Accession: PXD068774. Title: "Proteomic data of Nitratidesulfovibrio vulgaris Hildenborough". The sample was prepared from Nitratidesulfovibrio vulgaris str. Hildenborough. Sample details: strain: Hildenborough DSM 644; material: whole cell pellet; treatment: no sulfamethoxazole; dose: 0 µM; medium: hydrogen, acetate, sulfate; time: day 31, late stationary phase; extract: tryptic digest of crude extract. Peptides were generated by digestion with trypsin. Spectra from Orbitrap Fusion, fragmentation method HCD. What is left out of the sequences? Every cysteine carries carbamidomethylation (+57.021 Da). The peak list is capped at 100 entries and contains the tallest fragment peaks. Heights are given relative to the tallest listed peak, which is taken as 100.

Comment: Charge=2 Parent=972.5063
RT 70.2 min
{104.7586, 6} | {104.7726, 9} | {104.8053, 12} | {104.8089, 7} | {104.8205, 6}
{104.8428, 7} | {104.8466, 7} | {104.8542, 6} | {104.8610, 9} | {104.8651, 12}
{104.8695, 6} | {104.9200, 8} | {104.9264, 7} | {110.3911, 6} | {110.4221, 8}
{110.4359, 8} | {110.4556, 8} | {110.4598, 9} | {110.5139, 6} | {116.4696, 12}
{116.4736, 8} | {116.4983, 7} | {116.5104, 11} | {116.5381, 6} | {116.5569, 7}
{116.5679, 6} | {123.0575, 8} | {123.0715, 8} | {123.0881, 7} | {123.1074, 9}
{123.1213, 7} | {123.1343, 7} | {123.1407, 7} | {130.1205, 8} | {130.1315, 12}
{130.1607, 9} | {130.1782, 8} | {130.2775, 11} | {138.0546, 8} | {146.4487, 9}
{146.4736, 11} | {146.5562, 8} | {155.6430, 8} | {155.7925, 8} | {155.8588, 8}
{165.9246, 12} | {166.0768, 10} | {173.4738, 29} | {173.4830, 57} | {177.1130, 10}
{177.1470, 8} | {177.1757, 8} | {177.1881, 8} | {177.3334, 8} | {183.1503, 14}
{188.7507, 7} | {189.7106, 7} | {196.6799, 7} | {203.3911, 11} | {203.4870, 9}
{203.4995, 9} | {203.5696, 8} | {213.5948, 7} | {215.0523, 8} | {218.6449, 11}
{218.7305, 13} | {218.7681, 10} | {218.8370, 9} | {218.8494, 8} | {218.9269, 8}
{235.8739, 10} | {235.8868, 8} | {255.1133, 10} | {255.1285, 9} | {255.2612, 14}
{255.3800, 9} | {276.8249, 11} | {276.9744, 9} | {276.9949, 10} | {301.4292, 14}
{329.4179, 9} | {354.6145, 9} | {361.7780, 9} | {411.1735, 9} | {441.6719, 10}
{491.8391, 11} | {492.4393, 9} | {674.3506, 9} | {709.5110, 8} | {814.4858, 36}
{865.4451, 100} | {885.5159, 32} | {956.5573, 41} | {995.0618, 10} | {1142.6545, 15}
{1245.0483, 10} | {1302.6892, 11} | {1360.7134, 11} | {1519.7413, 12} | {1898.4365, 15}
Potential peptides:
1. LTPICGCSVAAGAGAAAGIVK, 0.90
Mass error: +0.6 ppm
Intensity explained: 22%
Protein match: UPF0597 protein DVU_0440 (DVU_0440, Q72EX8)
Organism: Nitratidesulfovibrio vulgaris
Measured neutral mass: 1942.998 Da
Fragment annotation: 814.4858 = y10 | 865.4451 = y19²⁺ | 885.5159 = y11 | 956.5573 = y12 | 1142.6545 = y14 | 1302.6892 = y15 | 1519.7413 = y17